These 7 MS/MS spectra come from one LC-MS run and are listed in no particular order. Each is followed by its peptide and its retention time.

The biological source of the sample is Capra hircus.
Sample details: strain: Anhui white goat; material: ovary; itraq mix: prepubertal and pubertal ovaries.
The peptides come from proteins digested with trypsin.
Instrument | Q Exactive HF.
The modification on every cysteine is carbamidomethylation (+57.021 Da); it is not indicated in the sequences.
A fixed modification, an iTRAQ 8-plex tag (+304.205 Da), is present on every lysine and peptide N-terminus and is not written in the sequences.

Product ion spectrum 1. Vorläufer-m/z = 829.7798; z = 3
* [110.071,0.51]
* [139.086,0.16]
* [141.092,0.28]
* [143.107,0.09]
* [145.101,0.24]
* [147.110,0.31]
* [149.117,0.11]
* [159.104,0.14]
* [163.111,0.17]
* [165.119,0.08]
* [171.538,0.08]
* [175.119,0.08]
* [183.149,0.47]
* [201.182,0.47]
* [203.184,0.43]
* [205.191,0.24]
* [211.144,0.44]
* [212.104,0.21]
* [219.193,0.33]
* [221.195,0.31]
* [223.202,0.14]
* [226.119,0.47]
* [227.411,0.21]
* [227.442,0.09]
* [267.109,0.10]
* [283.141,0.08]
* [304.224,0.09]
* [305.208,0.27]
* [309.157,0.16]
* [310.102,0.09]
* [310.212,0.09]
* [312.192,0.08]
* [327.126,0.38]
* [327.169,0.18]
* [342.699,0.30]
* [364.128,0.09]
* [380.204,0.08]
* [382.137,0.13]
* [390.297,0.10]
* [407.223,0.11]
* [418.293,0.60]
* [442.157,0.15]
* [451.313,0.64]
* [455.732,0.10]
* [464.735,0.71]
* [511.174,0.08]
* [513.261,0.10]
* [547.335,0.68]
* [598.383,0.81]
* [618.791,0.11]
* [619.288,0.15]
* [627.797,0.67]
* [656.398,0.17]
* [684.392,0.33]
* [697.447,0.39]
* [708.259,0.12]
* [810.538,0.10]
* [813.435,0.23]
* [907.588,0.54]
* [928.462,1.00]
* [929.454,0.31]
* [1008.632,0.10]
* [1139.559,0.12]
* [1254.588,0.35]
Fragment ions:
451.313,y1
598.383,y2
697.447,y3
810.538,y4
907.588,y5
1008.632,y6
418.293,b1
547.335,b2
684.392,b3
342.699,b3++
813.435,b4
407.223,b4++
928.462,b5
464.735,b5++
513.261,b6++
1139.559,b7
1254.588,b8
627.797,b8++
455.732,b5-H2O++
618.791,b8-H2O++
619.288,b8-NH3++
390.297,a1
656.398,a3
183.149,internal-PL-CO
211.144,internal-PL
226.119,internal-PQ
267.109,internal-EH
310.212,internal-PLV
312.192,internal-TPL
327.126,internal-DPN
442.157,internal-DPND
511.174,internal-EHED
110.071,imm(H)
305.208,whole tag
Candidates:
#1 LEHEDPNDPQTPLVFK: secure, 99%
Elution time: 41.3 minutes

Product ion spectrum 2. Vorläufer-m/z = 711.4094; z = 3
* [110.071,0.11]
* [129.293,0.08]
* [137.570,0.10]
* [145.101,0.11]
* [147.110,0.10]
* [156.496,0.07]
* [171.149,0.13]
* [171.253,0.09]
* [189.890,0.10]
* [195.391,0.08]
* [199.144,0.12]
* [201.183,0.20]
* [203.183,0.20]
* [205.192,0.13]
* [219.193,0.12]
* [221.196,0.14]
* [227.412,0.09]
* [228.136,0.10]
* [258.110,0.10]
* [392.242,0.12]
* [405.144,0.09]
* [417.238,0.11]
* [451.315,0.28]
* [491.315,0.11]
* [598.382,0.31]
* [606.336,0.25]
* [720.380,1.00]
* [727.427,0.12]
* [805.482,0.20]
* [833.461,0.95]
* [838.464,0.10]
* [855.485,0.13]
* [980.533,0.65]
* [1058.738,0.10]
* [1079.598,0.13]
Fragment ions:
451.315,y1
598.382,y2
727.427,y3
855.485,y4
392.242,b1
491.315,b2
606.336,b3
720.380,b4
833.461,b5
980.533,b6
1079.598,b7
838.464,y4-NH3
171.149,internal-VV-CO
199.144,internal-VV
Candidates:
#1 SVDNLFVVVQEFK: secure, 99%
Elution time: 58.2 minutes

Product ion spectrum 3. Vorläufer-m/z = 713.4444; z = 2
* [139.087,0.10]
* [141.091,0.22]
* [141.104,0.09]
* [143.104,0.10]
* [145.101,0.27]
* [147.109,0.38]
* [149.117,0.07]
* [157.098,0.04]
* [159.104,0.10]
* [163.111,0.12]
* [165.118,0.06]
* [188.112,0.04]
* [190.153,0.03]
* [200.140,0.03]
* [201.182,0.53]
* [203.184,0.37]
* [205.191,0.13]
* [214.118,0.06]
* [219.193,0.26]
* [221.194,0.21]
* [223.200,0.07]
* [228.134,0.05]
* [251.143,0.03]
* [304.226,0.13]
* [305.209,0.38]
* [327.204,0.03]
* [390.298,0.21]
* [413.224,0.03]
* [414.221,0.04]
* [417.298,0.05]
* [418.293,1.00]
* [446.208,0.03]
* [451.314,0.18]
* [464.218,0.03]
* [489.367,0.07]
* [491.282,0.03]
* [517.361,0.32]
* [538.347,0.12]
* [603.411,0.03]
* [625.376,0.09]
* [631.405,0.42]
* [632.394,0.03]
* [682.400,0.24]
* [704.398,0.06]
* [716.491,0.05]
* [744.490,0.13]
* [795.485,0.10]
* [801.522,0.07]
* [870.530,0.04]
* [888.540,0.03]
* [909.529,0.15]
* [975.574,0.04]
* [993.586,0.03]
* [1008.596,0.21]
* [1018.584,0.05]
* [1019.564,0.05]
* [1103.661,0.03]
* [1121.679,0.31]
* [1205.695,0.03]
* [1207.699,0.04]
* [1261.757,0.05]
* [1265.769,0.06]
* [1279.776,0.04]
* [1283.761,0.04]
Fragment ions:
451.314,y1
538.347,y2
625.376,y3
682.400,y4
795.485,y5
909.529,y6
1008.596,y7
418.293,b1
517.361,b2
631.405,b3
744.490,b4
888.540,b6
975.574,b7
870.530,b6-H2O
390.298,a1
489.367,a2
603.411,a3
716.491,a4
200.140,internal-NL-CO
214.118,internal-VN
228.134,internal-NL
305.209,whole tag
Candidates:
#1 IVNLGSSK: secure, 99%
Elution time: 36.1 minutes

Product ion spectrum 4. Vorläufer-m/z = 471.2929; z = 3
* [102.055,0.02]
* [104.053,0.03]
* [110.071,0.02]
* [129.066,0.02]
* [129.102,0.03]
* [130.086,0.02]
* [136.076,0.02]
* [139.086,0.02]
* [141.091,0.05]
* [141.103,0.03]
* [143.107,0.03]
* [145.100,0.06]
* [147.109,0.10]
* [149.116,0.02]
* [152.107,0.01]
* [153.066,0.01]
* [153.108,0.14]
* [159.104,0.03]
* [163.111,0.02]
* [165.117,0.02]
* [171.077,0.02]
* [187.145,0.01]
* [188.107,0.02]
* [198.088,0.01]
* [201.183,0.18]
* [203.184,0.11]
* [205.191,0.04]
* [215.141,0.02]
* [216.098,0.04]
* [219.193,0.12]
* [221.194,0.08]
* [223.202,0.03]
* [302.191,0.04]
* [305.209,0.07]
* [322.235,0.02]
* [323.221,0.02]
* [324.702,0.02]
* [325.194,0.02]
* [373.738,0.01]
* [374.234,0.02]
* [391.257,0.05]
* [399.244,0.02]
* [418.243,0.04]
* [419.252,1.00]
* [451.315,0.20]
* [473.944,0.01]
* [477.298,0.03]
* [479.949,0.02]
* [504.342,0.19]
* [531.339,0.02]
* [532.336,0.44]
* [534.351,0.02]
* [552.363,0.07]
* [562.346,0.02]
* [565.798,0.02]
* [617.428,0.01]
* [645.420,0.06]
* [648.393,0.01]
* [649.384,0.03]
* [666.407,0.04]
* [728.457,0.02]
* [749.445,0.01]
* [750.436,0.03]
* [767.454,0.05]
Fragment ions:
451.315,y1
552.363,y2
666.407,y3
767.454,y4
419.252,b1
532.336,b2
645.420,b3
534.351,y2-H2O
648.393,y3-H2O
649.384,y3-NH3
324.702,y3-H2O++
325.194,y3-NH3++
749.445,y4-H2O
728.457,b4-H2O
391.257,a1
504.342,a2
617.428,a3
198.088,internal-TN-H2O
216.098,internal-TN
305.209,whole tag
Candidates:
#1 NILTNTK: secure, 99%
Elution time: 31.9 minutes

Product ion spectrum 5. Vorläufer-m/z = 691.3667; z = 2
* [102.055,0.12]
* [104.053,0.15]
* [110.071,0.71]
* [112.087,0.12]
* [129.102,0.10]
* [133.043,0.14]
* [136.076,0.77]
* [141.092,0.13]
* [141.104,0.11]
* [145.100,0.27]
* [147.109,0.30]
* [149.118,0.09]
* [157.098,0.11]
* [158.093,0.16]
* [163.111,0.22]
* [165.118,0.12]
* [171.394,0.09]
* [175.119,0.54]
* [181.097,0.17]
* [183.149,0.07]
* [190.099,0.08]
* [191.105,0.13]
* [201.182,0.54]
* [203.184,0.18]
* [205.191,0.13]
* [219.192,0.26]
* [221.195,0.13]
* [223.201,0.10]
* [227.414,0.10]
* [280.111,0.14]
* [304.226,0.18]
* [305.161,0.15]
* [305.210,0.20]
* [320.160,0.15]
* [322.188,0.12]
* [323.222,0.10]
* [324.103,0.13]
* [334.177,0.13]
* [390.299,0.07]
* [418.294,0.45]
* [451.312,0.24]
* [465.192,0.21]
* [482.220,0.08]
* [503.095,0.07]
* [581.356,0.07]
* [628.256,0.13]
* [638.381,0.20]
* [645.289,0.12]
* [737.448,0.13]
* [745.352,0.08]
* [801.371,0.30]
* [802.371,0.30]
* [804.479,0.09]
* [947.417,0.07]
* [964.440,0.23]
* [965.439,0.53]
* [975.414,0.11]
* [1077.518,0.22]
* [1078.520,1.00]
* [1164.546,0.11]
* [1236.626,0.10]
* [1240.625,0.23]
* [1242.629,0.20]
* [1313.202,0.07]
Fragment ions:
175.119,y1
322.188,y2
482.220,y3
645.289,y4
801.371,y6
964.440,y7
418.294,b1
581.356,b2
638.381,b3
737.448,b4
158.093,y1-NH3
305.161,y2-NH3
465.192,y3-NH3
628.256,y4-NH3
947.417,y7-NH3
390.299,a1
320.160,internal-YGV
112.087,imm(R-NH3)
133.043,imm(C(cam))
136.076,imm(Y)
802.371,y6 isotope
Candidates:
#1 LYGVYCFR: secure, 99%
Elution time: 46.3 minutes

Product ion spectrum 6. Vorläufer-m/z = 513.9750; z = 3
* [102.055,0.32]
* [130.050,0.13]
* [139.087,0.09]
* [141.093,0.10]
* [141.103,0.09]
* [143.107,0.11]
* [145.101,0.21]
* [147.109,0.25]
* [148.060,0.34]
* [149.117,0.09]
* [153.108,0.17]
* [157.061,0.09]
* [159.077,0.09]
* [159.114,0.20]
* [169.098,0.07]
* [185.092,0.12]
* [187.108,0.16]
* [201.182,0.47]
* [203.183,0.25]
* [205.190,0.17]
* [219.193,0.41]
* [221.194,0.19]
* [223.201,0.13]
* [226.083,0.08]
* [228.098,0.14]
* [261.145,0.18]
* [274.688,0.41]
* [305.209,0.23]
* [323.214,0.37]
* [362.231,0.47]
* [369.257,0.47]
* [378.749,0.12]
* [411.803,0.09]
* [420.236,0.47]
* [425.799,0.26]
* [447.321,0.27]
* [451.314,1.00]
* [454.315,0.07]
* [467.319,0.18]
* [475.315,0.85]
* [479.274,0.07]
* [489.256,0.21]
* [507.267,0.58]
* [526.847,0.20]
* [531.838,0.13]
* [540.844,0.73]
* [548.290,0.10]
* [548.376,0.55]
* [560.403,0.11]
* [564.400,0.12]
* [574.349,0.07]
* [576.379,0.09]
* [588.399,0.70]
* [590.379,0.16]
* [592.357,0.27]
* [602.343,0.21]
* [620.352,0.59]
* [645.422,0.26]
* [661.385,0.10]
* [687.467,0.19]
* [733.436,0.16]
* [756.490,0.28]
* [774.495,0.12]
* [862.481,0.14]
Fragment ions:
451.314,y1
564.400,y2
420.236,b1
507.267,b2
620.352,b3
733.436,b4
862.481,b5
489.256,b2-H2O
602.343,b3-H2O
479.274,a2
592.357,a3
102.055,imm(E)
305.209,whole tag
Candidates:
#1 DSLIENLK: secure, 99%
Elution time: 42.8 minutes

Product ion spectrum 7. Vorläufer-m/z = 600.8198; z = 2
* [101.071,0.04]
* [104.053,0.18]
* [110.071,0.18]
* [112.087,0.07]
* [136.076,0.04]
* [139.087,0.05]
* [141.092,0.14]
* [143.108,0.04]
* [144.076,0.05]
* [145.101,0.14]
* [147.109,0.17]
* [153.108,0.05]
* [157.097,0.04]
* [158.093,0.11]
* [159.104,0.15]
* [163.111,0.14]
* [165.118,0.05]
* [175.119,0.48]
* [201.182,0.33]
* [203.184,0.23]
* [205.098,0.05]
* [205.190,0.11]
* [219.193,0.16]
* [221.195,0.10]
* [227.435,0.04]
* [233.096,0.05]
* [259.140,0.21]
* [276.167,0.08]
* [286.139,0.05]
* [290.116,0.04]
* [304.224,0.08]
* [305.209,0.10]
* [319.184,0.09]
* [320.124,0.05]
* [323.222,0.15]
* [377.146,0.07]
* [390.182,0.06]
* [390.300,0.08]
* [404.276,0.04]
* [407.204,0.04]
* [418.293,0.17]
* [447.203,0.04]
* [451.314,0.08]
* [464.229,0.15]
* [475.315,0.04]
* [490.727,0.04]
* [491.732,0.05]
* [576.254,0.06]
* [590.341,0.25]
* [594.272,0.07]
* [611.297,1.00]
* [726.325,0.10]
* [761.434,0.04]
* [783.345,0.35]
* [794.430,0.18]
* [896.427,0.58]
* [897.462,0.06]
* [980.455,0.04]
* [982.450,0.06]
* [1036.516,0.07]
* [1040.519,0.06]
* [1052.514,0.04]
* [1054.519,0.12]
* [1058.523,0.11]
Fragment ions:
175.119,y1
276.167,y2
407.204,y3
464.229,y4
611.297,y5
726.325,y6
783.345,y7
418.293,b1
475.315,b2
590.341,b3
794.430,b5
158.093,y1-NH3
259.140,y2-NH3
390.182,y3-NH3
447.203,y4-NH3
594.272,y5-NH3
390.300,a1
205.098,internal-FG
233.096,internal-MT
290.116,internal-GMT
320.124,internal-GDF
377.146,internal-GDFG
104.053,imm(M)
112.087,imm(R-NH3)
Candidates:
#1 IGDFGMTR: secure, 99%
Elution time: 39.7 minutes